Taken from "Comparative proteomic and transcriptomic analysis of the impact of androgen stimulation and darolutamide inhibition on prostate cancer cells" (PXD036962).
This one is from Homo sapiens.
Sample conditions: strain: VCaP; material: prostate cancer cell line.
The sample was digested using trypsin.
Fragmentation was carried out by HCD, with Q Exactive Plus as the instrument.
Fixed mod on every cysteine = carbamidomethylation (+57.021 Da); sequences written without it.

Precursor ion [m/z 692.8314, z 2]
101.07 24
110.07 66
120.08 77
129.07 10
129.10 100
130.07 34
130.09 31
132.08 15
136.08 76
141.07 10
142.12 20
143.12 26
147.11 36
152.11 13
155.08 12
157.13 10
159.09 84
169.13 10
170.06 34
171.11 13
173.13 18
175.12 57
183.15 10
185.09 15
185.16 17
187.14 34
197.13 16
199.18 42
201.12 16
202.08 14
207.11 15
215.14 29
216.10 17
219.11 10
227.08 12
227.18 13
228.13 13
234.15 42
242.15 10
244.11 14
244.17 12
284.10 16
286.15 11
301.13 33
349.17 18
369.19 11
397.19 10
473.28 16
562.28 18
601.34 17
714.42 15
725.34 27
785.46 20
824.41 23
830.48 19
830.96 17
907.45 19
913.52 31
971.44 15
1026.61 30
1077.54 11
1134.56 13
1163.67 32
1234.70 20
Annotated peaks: y1+ +K at 147.11 | y2+ +S at 234.15 | y3+ +D at 349.17 | y5+ +NV at 562.28 | y6+ +Y at 725.34 | y7+ +V at 824.41 | b2+ +WG at 244.11 | b3+ +G at 301.13 | y1-H2O+ at 129.10 | y1-NH3+ at 130.09 | y8-CH4SO+ at 907.45 | internal GGI at 228.13 | immonium Y at 136.08 | immonium W at 159.09
Candidate: WGGIM[Oxidation]VYNVDSK (0.99)
Modifications: oxidation on M5
Formula: C62H93N15O19S
Mass error: -0.8 ppm
Matched intensity: 34%
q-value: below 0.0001
Source protein: GPI-anchor transamidase component PIGS (PIGS, Q96S52)
Organism: Homo sapiens
Precursor neutral mass: 1383.648 Da
Order not shown by the fragments: W1-G2, I4-M5, N8-V9